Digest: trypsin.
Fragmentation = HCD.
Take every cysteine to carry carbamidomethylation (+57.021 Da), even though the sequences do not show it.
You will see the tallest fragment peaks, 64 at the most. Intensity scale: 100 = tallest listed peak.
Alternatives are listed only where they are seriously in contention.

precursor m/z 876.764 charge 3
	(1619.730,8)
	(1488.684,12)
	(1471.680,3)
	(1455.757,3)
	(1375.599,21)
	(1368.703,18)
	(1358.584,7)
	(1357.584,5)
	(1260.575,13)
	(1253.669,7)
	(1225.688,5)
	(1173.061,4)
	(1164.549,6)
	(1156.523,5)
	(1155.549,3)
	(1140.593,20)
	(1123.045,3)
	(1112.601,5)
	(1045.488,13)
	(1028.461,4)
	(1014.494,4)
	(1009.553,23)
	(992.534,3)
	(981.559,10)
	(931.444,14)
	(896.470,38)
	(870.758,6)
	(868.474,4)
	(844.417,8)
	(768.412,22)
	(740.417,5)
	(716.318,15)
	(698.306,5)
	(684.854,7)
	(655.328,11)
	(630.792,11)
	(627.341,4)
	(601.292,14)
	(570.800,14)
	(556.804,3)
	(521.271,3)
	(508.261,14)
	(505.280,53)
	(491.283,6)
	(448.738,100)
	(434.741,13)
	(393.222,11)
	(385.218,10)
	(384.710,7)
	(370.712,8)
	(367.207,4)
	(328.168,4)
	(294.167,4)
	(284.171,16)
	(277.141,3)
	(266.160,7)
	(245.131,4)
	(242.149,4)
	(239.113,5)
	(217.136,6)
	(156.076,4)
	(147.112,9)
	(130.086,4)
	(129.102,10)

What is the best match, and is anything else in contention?
HRVDFLQLMIDSQNSKDSETHK
Chance of being right: 99%

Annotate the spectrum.
- 147.112: y(1) +K
- 284.171: y(2) +H
- 385.218: y(3) +T
- 601.292: y(5) +SE
- 716.318: y(6) +D
- 844.417: y(7) +K
- 931.444: y(8) +S
- 1045.488: y(9) +N
- 1260.575: y(11) +SQ
- 630.792: y(11) 2+
- 1375.599: y(12) +D
- 1488.684: y(13) +I
- 1619.730: y(14) +M
- 294.167: b(2) +HR
- 508.261: b(4) +VD
- 655.328: b(5) +F
- 328.168: b(5) 2+
- 768.412: b(6) +L
- 384.710: b(6) 2+
- 896.470: b(7) +Q
- 448.738: b(7) 2+
- 1009.553: b(8) +L
- 505.280: b(8) 2+
- 1140.593: b(9) +M
- 570.800: b(9) 2+
- 1253.669: b(10) +I
- 627.341: b(10) 2+
- 1368.703: b(11) +D
- 684.854: b(11) 2+
- 1014.494: b(17) 2+
- 1173.061: b(20) 2+ +SET
- 129.102: y(1)-H2O
- 130.086: y(1)-NH3
- 266.160: y(2)-H2O
- 367.207: y(3)-H2O
- 698.306: y(6)-H2O
- 1028.461: y(9)-NH3
- 1156.523: y(10)-NH3
- 1357.584: y(12)-H2O
- 1358.584: y(12)-NH3
- 277.141: b(2)-NH3
- 992.534: b(8)-NH3
- 1164.549: b(20)-NH3 2+
- 740.417: a(6)
- 868.474: a(7)
- 981.559: a(8)
- 1112.601: a(9)
- 1225.688: a(10)
- 870.758: precursor-H2O 3+
- 217.136: int. LM-CO
- 239.113: int. TH
- 242.149: int. LQ
- 245.131: int. LM

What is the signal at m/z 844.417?
Ion y(7) is the peak at m/z 844.417: the last 7 residues (KDSETHK), charge 1+.

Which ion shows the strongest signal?
Ion b(7) 2+ is the peak at m/z 448.738: the first 7 residues (HRVDFLQ), charge 2+.